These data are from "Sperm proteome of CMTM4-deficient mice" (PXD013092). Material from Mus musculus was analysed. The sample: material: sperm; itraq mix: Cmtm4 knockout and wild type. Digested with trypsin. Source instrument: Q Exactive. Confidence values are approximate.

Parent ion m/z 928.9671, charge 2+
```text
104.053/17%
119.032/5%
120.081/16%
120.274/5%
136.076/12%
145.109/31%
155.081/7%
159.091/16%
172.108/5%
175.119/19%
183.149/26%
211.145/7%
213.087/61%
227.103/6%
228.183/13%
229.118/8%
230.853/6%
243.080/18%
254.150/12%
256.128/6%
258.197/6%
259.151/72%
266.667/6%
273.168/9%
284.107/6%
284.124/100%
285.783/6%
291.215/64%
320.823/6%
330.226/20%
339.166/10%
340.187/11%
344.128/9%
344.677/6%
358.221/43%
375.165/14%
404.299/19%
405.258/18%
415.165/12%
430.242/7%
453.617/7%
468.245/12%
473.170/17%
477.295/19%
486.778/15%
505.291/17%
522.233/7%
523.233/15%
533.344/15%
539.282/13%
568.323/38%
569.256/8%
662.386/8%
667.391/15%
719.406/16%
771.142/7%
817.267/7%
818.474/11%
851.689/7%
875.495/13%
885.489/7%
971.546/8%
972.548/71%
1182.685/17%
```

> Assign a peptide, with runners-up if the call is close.
(ac)-SMPDAMPLPGVGEELK(itraq4) (secure)

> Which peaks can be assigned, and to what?
104.05: immonium M
145.11: whole tag
243.08: b2-H2O
254.15: internal PGV
284.12: internal PDA
291.22: y1
344.13: internal MPD
404.30: y2
415.17: internal MPDA
473.17: b4
486.78: y8++
533.34: y3
569.26: internal PGVGEE
662.39: y4
719.41: y5
818.47: y6
875.50: y7
972.55: y8
1182.69: y10

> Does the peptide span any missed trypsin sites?
Zero.

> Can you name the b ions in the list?
b4.

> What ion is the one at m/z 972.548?
The ion y8 accounts for m/z 972.548: the last 8 residues (PGVGEELK), charge 1+.

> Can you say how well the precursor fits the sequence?
Theory gives m/z 928.9664; the error is then +0.8 ppm.